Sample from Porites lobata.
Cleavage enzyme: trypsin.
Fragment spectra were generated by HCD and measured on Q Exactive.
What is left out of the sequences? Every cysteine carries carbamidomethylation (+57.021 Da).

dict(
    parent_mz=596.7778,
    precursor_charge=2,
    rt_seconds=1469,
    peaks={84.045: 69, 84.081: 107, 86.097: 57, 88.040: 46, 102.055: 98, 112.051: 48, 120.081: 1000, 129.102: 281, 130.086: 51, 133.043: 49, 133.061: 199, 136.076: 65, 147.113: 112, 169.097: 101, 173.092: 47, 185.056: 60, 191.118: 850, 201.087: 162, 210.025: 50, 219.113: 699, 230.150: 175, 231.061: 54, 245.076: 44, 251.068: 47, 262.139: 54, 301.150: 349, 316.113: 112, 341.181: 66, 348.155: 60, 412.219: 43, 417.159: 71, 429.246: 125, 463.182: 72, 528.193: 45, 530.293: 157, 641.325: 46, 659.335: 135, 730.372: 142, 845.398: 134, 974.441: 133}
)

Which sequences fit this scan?
FAEDAETKPAN (0.99)

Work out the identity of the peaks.
84.045 → imm E-H2O
84.081 → imm K-NH3
88.040 → imm D
102.055 → imm E
120.081 → imm F
133.061 → y1
169.097 → PA internal
173.092 → AE-CO internal
191.118 → a2
201.087 → AE internal
219.113 → b2
230.150 → TK internal
245.076 → ED internal
301.150 → y3
316.113 → AED internal
348.155 → b3
412.219 → y4-NH3
417.159 → DAET internal
429.246 → y4
463.182 → b4
530.293 → y5
641.325 → y6-H2O
659.335 → y6
730.372 → y7
845.398 → y8
974.441 → y9

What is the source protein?
Phosphoglycerate kinase (PLOB_00032916, A0ABN8NYX7), residues 290 to 300.

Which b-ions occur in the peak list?
b2, b3 and b4.

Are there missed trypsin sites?
Count: 0.

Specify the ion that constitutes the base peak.
At m/z 120.081 the ion is imm F, which denotes the immonium ion of phenylalanine.